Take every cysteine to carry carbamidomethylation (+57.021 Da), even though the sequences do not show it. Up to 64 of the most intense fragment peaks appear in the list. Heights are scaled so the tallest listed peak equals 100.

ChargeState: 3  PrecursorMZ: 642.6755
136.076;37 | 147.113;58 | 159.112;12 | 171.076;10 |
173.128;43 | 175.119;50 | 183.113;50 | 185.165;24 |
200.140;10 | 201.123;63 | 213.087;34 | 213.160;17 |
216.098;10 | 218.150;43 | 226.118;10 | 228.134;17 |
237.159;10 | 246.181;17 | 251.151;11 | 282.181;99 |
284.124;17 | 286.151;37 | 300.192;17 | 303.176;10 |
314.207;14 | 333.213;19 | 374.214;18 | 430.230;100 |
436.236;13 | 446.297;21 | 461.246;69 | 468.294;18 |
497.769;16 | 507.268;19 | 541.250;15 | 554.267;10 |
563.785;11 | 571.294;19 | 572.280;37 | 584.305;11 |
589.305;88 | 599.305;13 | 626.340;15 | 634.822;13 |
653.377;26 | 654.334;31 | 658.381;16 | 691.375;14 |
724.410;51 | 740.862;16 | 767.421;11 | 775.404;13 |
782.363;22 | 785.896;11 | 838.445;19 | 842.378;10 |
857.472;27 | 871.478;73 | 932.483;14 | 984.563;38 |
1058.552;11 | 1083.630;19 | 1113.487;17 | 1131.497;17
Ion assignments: {"147.11": "y1 +K", "246.18": "y2 +V", "333.21": "y3 +S", "446.30": "y4 +I", "658.38": "y6 +PD", "857.47": "y9 +GAA", "497.77": "y10²⁺ +H", "785.90": "y16²⁺", "228.13": "b3 +GGL", "932.48": "b10", "563.79": "b12²⁺ +HG", "599.31": "b13²⁺ +A", "634.82": "b14²⁺ +A", "740.86": "b16²⁺ +PD", "200.14": "a3"}
Peptide candidates:
1. GGLKGSEVGFHGAAPDISVK 0.99
Mods: none | Calculated monoisotopic mass: 1925.0007 Da | Precursor error: +2.1 ppm | Cleavages seen: 11 of 19 | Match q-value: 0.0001 | From protein: Neuroblast differentiation-associated protein AHNAK (AHNAK, Q09666) | Measured neutral mass: 1925.005 Da | Order not fixed by the main ion series: G1-L3, G5-F10, P15-D16

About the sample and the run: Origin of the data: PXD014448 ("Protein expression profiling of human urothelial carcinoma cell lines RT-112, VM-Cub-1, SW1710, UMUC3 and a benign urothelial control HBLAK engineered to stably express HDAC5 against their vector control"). This sample is of Homo sapiens origin. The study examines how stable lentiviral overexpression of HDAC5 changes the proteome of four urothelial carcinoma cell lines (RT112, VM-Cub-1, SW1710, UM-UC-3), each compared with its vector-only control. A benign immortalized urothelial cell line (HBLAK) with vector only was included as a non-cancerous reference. Recorded for this sample: strain: VM-CUB-1; material: cultured cells; genotype: empty vector control; health: urothelial carcinoma; medium: DMEM GlutaMAX with 10% fetal calf serum. The digest was prepared with trypsin. Data were collected with HCD fragmentation on Q Exactive.